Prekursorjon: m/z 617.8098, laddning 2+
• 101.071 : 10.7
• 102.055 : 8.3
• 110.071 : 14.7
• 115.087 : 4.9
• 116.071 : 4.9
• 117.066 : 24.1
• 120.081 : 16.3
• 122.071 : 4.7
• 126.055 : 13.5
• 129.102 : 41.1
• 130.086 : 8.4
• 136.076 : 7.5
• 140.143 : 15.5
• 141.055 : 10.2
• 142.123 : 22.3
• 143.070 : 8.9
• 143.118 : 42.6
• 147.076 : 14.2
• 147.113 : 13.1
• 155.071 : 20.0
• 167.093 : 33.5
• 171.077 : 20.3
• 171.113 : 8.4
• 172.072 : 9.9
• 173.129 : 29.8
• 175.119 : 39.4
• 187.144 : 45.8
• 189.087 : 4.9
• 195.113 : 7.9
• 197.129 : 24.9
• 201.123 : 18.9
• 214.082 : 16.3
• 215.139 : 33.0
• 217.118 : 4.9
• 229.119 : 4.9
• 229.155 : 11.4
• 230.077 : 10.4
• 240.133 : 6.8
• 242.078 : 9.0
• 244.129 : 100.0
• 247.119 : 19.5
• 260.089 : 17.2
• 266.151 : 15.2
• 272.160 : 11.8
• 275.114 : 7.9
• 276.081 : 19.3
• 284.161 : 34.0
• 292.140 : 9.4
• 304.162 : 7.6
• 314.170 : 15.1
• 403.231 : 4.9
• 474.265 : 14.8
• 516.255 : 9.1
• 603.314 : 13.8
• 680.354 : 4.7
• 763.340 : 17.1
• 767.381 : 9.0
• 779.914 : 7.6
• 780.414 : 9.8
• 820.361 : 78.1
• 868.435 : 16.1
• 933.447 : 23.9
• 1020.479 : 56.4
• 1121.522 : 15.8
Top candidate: ITSLGC(+57.02)EAVER
How sure: 0.99
Other candidates: none
PTMs: carbamidomethylation on C6; Chemical formula: C50H87N15O19S; Calculated monoisotopic mass: 1233.6023 Da; Bond coverage: 10 of 10; From protein: Histidine ammonia-lyase (HAL, P42357); Location: 312-322; Organism: Homo sapiens; Neutral mass: 1233.605 Da; Specificity: one end was not made by the enzyme; Order not fixed by the main ion series: none
What each peak is: 820.36 is y7; 1020.48 is y9; 187.14 is a2; 175.12 is y1; 284.16 is b3-H2O; 215.14 is b2; 197.13 is b2-H2O; 933.45 is y8; 763.34 is y6; 1121.52 is y10; 474.27 is y4; 603.31 is y5; 102.06 is E immonium; 304.16 is y2; 403.23 is y3

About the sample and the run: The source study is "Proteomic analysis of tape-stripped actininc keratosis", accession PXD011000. Sample: Homo sapiens. Sample details: material: skin stratum corneum (tape strip); clinical group: actinic keratosis lesion. Peptides were generated by digestion with trypsin. Note that the data were acquired on Q Exactive with HCD fragmentation.